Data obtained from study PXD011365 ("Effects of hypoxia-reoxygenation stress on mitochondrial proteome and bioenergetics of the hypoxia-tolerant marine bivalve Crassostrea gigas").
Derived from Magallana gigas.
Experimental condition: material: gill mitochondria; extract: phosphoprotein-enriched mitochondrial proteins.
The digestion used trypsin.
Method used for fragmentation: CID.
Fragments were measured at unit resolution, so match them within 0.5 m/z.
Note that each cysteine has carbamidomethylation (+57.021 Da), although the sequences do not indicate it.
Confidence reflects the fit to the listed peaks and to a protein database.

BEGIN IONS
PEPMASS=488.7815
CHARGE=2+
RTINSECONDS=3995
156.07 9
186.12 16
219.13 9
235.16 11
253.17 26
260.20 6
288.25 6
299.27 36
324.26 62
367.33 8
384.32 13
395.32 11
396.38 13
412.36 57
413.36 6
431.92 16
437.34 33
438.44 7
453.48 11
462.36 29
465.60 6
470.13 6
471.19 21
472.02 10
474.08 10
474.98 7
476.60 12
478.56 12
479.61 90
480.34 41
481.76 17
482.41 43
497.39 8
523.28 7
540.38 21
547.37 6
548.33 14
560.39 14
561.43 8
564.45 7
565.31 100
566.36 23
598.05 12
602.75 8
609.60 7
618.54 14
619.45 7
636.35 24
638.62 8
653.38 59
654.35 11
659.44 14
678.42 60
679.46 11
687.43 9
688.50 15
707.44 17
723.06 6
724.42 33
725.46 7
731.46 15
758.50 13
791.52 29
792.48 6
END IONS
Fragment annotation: 156.07: y_1, 186.12: b_2, 219.13: y_4^2, 235.16: y_2-H2O, 253.17: y_2, 299.27: b_3, 324.26: y_3, 384.32: a_4, 395.32: b_4-NH3, 396.38: y_7^2, 412.36: b_4, 413.36: b_4+i, 437.34: y_4, 438.44: y_4+i, 453.48: y_8^2, 479.61: precursor-H2O^2, 523.28: b_5-NH3, 540.38: b_5, 547.37: y_5-H2O, 548.33: y_5-NH3, 565.31: y_5, 566.36: y_5+i, 636.35: b_6-NH3, 653.38: b_6, 654.35: b_6+i, 678.42: y_6, 679.46: y_6+i, 707.44: b_7-NH3, 724.42: b_7, 725.46: b_7+i, 791.52: y_7, 792.48: y_7+i
Candidate sequences: {"ANLIQIAPH": "firm, 99%"}
Mods: none
Monoisotopic mass: 975.5502 Da
Mass error: -1.8 ppm
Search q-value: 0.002
Precursor neutral mass: 975.548 Da
Residues the ladder does not order: none